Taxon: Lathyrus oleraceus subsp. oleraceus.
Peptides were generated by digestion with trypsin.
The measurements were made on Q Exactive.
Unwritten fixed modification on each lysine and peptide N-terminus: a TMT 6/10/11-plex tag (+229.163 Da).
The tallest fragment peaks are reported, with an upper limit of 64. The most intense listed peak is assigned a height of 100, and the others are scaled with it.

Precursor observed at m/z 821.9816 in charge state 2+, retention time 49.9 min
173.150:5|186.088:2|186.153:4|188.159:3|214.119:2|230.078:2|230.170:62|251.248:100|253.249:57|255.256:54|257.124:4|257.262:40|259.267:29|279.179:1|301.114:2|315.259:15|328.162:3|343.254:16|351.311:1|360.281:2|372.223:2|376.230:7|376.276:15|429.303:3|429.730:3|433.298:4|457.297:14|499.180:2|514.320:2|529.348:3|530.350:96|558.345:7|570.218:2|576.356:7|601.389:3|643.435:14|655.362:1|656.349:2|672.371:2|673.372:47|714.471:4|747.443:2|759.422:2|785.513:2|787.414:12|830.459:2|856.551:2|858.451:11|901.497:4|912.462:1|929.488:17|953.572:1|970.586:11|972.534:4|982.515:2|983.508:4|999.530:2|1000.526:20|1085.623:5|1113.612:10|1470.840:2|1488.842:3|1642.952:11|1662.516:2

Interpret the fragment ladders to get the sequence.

Converting the precursor at m/z 821.9816 (2+) to neutral mass gives 1641.949 Da.

Take water plus a proton (19.018) as the start and read the y series from the C-terminus:
y1 376.276: +357.258 = K(+229.16)
y2 433.298: +57.022 = G
y3 530.350: +97.052 = P
y4 643.435: +113.085 = L/I
y5 714.471: +71.036 = A
y6 785.513: +71.042 = A
y7 856.551: +71.038 = A
y8 970.586: +114.035 = N
y9 1085.623: +115.037 = possibly D
Difference between MH+ and the last y ion: 557.33 = a gap (residues unknown)

Stepping through the b ions from the N-terminus, beginning from a proton (1.007):
b1 343.254: +342.247 = L/I with the terminal +229.16
b2 457.297: +114.043 = N
b3 558.345: +101.048 = T
b4 673.372: +115.027 = possibly D
b5 787.414: +114.042 = N
b6 858.451: +71.037 = A
b7 929.488: +71.037 = A
b8 1000.526: +71.038 = A
b9 1113.612: +113.086 = L/I
End of the b ladder to MH+ - H2O: 511.33 = a gap (residues unknown)

That gives LNT[115.027]NAAALPGK; these steps do not settle the rest. L = Leu or Ile.

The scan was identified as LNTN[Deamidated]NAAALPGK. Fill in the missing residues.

N[Deamidated] weighs 115.027, for the gap of 115.027.
The whole peptide comes to 1641.946 Da, against 1641.949 measured.

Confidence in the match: 0.99
Interpreted peaks: 186.088 internal-NA | 214.119 internal-AAA | 230.078 internal-N[Deamidated]N | 230.170 whole tag | 257.124 internal-NAA | 301.114 internal-N[Deamidated]NA | 315.259 a1 | 328.162 internal-NAAA | 343.254 b1 | 376.276 y1 | 429.303 a2 | 433.298 y2 | 457.297 b2 | 530.350 y3 | 558.345 b3 | 643.435 y4 | 655.362 b4-18 | 656.349 b4-17 | 673.372 b4 | 714.471 y5 | 759.422 a5 | 785.513 y6 | 787.414 b5 | 830.459 a6 | 856.551 y7 | 858.451 b6 | 901.497 a7 | 912.462 b7-17 | 929.488 b7 | 970.586 y8 | 972.534 a8 | 982.515 b8-18 | 983.508 b8-17 | 1000.526 b8 | 1085.623 y9 | 1113.612 b9 | 1642.952 parent